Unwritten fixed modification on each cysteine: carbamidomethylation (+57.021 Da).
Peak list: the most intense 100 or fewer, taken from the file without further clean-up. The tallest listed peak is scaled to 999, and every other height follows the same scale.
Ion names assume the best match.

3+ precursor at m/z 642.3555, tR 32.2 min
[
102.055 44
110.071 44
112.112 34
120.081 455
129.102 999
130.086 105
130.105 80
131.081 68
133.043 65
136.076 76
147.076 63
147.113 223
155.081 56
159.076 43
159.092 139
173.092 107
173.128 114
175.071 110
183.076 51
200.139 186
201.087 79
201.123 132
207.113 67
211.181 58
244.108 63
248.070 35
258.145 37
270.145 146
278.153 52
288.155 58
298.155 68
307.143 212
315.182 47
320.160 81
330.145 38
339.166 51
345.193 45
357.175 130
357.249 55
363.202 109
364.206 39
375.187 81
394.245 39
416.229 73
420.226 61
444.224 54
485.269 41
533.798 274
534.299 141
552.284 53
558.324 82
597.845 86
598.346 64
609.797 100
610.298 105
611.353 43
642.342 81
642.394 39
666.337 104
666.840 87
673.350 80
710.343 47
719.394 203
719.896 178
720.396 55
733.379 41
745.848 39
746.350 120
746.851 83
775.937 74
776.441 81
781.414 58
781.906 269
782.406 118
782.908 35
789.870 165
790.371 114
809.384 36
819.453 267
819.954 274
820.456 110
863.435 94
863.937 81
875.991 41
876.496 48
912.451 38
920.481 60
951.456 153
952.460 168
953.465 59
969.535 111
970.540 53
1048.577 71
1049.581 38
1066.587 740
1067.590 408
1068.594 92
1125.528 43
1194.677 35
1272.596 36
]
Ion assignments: 147.113 -> y1+ +K | 357.249 -> y3+ +PI | 558.324 -> y6+ +GGS | 673.350 -> y7+ +D | 969.535 -> y10+ +PAK | 485.269 -> y10++ | 1066.587 -> y11+ +P | 533.798 -> y11++ | 1194.677 -> y12+ +K | 597.845 -> y12++ | 719.394 -> y14++ +GW | 775.937 -> y15++ +L | 819.453 -> y16++ +S | 875.991 -> y17++ +I | 175.071 -> b2+ +SS | 288.155 -> b3+ +I | 375.187 -> b4+ +S | 129.102 -> y1-H2O+ | 130.086 -> y1-NH3+ | 1048.577 -> y11-H2O+ | 270.145 -> b3-H2O+ | 357.175 -> b4-H2O+ | 147.076 -> a2+ | 258.145 -> internal SLG | 394.245 -> internal KPPA | 444.224 -> internal SLGW | 159.092 -> immonium W | 130.105 -> y1-H2O+ 13C | 534.299 -> y11++ 13C | 598.346 -> y12++ 13C | 719.896 -> y14++ 13C | 720.396 -> y14++ 13C2 | 776.441 -> y15++ 13C | 819.954 -> y16++ 13C | 820.456 -> y16++ 13C2 | 876.496 -> y17++ 13C | 970.540 -> y10+ 13C | 1049.581 -> y11-H2O+ 13C | 1067.590 -> y11+ 13C | 1068.594 -> y11+ 13C2
Suggested sequence: SSISLGWKPPAKDGGSPIK
Est. probability: 0.99
Modified residues: none | Chemical formula: C87H141N23O26 | Calculated mass: 1924.0418 Da | Share of listed intensity explained: 54% | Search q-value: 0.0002 | Observed mass: 1924.045 Da

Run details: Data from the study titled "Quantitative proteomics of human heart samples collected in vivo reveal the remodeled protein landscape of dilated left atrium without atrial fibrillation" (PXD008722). The sample was prepared from Homo sapiens. Sample conditions: material: right atrium biopsy; clinical group: mitral valve regurgitation; fraction: 5. Proteolysis: trypsin. Mass spectrometer Q Exactive, fragmentation HCD.